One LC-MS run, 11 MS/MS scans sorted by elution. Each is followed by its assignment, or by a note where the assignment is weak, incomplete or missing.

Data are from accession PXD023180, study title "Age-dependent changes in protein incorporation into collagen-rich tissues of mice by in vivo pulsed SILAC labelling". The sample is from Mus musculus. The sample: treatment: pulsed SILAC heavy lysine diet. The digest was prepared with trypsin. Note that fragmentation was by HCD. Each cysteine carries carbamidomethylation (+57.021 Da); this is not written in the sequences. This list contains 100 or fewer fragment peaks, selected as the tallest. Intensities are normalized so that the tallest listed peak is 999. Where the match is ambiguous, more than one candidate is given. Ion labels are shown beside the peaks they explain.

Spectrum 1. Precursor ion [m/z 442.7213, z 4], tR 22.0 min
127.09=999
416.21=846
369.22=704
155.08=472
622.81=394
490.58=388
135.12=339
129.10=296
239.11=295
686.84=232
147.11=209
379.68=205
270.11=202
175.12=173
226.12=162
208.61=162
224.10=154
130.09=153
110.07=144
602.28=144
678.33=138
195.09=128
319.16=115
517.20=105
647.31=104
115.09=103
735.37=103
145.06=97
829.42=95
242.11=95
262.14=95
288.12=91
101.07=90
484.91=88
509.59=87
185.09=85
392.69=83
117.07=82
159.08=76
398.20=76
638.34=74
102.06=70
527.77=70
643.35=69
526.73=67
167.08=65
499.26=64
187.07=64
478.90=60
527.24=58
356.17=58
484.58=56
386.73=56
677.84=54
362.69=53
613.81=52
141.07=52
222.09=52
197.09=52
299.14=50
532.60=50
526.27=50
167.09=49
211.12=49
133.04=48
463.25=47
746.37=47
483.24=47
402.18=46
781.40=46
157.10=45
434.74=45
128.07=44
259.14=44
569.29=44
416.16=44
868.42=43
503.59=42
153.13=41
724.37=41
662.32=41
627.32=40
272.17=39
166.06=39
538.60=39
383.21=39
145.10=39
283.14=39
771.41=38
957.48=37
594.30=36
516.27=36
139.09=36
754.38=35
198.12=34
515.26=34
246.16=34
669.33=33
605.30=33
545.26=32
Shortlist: no peptide assigned

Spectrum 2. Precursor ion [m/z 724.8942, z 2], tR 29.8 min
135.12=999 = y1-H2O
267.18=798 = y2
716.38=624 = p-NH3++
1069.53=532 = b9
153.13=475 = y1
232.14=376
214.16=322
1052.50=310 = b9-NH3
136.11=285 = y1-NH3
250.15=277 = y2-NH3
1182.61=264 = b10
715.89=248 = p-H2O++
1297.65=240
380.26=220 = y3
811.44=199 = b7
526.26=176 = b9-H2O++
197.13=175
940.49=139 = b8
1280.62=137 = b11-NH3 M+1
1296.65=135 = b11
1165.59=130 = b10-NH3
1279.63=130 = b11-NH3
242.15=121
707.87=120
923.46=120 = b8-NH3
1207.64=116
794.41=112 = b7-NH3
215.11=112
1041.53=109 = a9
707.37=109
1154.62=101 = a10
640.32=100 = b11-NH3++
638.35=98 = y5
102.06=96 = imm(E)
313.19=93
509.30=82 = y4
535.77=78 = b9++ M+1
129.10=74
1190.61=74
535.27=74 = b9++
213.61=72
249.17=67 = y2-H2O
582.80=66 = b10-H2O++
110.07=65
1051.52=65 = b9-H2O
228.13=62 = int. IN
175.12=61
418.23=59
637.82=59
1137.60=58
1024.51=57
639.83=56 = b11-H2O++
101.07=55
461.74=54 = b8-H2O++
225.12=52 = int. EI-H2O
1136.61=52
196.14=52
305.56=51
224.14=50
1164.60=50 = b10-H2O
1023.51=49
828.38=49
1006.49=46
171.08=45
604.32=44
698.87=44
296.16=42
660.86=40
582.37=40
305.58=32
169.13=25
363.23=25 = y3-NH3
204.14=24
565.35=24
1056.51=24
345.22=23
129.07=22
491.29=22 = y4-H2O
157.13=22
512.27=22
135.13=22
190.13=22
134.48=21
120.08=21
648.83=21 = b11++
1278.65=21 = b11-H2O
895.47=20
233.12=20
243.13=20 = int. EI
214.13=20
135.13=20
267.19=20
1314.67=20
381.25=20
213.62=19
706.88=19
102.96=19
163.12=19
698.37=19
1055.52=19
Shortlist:
1) TR(+6.02)SLISM(+15.99)EEINK(+6.02)	medium, 75%
2) other	very low, 25%

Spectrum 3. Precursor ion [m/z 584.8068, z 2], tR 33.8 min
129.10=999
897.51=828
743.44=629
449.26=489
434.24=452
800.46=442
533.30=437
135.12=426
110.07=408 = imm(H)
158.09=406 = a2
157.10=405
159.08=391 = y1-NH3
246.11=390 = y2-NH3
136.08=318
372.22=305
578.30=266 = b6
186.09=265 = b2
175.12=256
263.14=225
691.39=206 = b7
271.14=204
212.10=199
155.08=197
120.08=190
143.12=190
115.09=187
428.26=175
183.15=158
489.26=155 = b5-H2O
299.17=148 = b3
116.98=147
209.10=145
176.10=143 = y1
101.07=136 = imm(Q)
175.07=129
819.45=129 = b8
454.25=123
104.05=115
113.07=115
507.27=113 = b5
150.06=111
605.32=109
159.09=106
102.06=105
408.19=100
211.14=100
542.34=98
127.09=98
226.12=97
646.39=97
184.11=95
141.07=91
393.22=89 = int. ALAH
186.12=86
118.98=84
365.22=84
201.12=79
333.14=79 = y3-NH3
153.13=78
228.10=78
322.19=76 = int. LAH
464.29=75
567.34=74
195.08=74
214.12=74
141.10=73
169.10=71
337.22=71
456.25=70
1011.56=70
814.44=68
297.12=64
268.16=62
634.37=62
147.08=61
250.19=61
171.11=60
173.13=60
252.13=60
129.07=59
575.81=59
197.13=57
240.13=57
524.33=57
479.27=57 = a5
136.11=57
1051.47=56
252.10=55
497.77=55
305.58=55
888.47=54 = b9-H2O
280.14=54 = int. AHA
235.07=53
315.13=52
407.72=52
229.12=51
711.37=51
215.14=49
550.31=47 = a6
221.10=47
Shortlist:
1) NALAHALQSSR(+0.98)	fairly high, 90%
Modifications: citrullination on R11
Theoretical neutral mass: 1167.5996 Da

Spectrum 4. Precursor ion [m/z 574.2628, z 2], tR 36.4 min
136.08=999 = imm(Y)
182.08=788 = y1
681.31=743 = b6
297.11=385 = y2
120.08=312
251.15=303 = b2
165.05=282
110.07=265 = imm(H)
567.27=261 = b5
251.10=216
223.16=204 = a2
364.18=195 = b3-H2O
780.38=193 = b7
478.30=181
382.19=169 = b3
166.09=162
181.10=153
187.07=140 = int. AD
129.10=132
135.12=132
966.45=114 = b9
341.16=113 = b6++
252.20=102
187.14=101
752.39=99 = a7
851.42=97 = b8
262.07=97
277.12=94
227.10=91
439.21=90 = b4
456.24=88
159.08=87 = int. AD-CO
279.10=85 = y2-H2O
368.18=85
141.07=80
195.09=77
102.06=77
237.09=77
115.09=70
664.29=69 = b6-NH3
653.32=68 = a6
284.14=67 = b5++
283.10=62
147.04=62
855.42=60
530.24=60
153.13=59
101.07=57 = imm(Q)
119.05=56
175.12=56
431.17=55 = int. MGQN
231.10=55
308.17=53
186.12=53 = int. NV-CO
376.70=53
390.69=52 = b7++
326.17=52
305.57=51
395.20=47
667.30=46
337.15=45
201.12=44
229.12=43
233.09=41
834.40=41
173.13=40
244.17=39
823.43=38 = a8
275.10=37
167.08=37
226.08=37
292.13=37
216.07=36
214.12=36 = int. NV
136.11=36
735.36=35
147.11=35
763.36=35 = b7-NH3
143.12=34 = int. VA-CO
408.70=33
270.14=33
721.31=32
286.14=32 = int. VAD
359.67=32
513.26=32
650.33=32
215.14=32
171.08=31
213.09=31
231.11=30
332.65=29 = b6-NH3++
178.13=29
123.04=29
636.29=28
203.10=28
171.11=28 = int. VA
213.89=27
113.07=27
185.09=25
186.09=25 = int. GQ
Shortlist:
1) HIMGQNVADY	high, 99%
Modifications: none
Theoretical neutral mass: 1146.5128 Da
Cleavage: one end was not made by the enzyme

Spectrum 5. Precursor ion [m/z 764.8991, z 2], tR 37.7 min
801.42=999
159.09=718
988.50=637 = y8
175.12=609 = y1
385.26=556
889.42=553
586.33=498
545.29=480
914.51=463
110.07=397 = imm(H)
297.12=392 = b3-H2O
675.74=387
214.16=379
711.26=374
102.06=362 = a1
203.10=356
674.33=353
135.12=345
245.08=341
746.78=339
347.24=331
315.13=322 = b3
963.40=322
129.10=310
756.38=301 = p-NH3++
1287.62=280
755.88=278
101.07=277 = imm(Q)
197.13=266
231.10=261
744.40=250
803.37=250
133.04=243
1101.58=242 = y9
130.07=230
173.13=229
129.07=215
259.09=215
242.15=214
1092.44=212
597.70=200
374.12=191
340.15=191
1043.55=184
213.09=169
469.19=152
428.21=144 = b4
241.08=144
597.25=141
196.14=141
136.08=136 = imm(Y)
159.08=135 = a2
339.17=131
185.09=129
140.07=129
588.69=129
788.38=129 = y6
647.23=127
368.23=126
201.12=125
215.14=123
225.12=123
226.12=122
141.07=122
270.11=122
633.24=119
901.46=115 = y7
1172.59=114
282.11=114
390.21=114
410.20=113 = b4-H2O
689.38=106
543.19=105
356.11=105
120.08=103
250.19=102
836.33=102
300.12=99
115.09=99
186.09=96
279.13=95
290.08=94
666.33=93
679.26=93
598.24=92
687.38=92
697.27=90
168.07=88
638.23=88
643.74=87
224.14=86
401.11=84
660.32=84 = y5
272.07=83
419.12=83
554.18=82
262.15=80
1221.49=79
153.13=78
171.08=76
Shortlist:
1) EGQLISIQQYGHR	high, 99%
Modifications: none
Theoretical neutral mass: 1527.7794 Da
Cleavage: one end was not made by the enzyme

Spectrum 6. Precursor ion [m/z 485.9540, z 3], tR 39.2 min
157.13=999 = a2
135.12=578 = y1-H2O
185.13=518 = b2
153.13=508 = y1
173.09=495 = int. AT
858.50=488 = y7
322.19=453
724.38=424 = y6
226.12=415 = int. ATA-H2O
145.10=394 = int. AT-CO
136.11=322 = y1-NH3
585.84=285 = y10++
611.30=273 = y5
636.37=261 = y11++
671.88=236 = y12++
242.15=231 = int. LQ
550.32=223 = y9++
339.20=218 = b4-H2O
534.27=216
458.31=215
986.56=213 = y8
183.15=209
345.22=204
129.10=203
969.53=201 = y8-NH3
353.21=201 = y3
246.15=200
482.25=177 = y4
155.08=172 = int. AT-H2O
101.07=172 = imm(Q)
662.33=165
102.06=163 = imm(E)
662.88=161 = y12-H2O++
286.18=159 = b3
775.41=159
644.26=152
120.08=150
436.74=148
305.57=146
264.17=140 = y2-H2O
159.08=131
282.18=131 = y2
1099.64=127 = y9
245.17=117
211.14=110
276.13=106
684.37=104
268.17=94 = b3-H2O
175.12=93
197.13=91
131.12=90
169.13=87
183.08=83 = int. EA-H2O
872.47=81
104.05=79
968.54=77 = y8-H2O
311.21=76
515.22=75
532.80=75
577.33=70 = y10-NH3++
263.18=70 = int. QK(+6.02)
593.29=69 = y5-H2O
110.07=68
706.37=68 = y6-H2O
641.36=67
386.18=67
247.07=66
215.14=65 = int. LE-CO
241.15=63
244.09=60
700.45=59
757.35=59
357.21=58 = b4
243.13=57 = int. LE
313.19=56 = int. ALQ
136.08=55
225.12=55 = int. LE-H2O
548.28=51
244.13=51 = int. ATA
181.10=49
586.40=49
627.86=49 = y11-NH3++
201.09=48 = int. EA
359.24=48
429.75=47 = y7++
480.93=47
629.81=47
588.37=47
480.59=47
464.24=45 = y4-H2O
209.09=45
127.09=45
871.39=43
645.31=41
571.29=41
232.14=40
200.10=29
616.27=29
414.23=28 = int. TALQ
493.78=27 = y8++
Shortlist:
1) LATALQK(+6.02)LEEAEK(+6.02)	high, 99%
Modifications: a heavy SILAC label on K7 and a heavy SILAC label on K13
Theoretical neutral mass: 1454.8383 Da

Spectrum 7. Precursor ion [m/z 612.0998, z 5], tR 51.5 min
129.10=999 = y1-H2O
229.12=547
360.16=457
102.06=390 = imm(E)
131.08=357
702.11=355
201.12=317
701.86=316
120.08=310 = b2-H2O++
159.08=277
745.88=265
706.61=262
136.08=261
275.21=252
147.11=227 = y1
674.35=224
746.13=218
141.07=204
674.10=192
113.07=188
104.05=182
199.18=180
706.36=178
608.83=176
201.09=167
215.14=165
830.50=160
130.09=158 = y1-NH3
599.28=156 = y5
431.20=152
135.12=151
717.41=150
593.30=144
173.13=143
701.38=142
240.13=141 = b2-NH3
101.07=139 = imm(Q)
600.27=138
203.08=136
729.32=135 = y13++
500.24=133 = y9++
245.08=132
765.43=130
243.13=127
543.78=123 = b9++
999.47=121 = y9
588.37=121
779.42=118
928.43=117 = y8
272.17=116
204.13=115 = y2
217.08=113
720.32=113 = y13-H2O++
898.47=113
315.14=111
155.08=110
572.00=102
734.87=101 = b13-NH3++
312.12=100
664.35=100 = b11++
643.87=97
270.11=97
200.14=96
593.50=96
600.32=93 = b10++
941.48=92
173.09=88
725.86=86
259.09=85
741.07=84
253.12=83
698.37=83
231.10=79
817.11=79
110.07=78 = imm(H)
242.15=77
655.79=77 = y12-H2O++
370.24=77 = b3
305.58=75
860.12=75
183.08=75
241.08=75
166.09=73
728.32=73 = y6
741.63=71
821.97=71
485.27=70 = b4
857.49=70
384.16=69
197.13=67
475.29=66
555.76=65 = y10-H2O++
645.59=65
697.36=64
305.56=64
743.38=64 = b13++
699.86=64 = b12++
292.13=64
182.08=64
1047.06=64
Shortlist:
1) KQIDQEKSELQASLEEAEASLEHEEGK picked at isotope +1	high, 99%
Modifications: none
Theoretical neutral mass: 3054.4629 Da

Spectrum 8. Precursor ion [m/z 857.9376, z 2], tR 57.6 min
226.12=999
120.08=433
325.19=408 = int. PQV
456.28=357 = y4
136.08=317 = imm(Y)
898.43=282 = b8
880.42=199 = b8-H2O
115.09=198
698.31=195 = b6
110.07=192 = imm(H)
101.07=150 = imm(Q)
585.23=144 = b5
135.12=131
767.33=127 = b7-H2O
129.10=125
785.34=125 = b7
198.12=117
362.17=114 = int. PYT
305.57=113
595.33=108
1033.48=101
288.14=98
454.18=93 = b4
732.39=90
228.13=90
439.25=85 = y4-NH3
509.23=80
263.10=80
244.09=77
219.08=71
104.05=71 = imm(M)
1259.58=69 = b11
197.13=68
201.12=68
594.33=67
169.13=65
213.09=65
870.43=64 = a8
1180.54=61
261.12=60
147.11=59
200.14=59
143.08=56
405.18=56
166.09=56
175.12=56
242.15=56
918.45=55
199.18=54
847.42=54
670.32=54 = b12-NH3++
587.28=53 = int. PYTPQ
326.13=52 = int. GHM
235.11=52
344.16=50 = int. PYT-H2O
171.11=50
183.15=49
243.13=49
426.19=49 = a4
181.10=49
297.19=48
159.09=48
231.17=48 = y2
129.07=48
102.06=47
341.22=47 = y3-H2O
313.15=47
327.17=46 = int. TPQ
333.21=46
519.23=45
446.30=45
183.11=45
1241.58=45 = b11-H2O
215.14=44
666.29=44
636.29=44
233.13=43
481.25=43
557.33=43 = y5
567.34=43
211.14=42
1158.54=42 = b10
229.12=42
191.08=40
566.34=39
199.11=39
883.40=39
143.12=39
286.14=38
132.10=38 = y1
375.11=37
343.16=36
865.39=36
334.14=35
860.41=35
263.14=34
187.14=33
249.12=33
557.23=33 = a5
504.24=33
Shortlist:
1) MQGHMISLPYTPQVL	high, 99%
Modifications: none
Theoretical neutral mass: 1713.8582 Da
Cleavage: one end was not made by the enzyme

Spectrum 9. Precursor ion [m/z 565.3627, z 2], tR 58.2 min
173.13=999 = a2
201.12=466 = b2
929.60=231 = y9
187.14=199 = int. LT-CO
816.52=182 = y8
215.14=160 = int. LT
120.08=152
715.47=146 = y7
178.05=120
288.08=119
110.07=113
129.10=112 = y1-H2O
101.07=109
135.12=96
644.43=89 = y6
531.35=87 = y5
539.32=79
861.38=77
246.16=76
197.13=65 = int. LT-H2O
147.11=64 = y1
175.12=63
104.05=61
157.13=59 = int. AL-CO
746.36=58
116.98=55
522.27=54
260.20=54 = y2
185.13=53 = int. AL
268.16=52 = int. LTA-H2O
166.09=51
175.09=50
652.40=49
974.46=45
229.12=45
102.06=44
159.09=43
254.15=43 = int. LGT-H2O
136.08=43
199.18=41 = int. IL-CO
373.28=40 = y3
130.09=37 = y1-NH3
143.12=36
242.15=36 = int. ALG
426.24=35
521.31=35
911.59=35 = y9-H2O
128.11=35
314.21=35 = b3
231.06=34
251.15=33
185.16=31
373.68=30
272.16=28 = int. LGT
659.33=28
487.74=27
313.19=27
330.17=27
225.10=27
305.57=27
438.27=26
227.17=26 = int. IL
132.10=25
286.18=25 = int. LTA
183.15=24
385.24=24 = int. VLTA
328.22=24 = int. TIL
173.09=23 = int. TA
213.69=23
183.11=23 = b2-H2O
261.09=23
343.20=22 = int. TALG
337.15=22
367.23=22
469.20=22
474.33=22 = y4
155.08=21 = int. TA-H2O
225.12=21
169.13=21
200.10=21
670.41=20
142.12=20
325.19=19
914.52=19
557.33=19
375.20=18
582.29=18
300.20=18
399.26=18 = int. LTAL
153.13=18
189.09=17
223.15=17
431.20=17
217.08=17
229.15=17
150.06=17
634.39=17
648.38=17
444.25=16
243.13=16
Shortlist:
1) TVLTALGTILK	high, 99%
Modifications: none
Theoretical neutral mass: 1128.7118 Da
Cleavage: one end was not made by the enzyme

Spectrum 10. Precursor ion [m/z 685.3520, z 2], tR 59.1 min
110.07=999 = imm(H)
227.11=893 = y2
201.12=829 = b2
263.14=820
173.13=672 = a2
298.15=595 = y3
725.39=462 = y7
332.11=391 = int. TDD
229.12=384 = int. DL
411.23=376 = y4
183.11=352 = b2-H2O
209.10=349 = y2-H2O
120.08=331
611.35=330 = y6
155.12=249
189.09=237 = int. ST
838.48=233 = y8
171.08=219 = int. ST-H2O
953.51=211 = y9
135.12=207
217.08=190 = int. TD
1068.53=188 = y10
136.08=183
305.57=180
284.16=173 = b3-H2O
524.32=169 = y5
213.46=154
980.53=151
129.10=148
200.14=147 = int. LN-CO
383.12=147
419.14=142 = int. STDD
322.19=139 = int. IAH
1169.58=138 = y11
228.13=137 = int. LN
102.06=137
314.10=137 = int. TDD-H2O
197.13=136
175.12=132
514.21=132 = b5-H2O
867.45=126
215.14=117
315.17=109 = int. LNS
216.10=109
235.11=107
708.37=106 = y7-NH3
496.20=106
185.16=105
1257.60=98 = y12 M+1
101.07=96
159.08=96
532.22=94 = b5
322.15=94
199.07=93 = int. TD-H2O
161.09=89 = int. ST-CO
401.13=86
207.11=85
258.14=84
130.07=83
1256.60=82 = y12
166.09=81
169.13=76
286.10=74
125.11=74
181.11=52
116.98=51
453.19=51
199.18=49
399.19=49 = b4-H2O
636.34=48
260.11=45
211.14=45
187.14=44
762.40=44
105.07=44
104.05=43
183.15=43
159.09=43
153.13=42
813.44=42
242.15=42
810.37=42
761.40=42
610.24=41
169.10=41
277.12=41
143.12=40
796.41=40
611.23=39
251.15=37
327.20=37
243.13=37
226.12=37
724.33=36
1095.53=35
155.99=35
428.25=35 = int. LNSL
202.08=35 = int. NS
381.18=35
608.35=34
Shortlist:
1) LSTDDLNSLIAHA	high, 99%
Modifications: none
Theoretical neutral mass: 1368.6885 Da
Cleavage: one end was not made by the enzyme

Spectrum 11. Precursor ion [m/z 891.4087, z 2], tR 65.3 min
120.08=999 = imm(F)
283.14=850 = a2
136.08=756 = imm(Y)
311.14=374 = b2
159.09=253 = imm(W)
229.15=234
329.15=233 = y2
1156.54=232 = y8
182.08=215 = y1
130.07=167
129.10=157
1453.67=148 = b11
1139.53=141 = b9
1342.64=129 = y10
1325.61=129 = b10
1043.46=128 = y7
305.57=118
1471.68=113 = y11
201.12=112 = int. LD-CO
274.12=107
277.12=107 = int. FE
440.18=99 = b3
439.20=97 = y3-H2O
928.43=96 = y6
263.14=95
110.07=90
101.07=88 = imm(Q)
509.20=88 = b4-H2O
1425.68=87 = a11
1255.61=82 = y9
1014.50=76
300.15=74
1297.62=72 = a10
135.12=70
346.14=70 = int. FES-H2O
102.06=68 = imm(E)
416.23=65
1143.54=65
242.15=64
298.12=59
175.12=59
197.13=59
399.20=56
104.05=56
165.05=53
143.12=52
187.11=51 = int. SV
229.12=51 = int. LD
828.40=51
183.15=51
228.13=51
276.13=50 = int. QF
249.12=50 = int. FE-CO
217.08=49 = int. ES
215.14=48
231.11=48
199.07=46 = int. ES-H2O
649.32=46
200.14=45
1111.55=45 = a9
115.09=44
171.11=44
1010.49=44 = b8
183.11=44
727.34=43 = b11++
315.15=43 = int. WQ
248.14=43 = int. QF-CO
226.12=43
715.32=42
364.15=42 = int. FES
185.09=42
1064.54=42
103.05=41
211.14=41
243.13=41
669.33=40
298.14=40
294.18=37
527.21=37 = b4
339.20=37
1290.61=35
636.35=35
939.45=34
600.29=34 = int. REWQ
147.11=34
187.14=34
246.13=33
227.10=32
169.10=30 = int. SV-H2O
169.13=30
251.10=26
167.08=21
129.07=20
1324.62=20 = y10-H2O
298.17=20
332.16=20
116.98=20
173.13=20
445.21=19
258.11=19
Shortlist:
1) YFESVLDREWQFY	high, 99%
Modifications: none
Theoretical neutral mass: 1780.8097 Da
Cleavage: one end was not made by the enzyme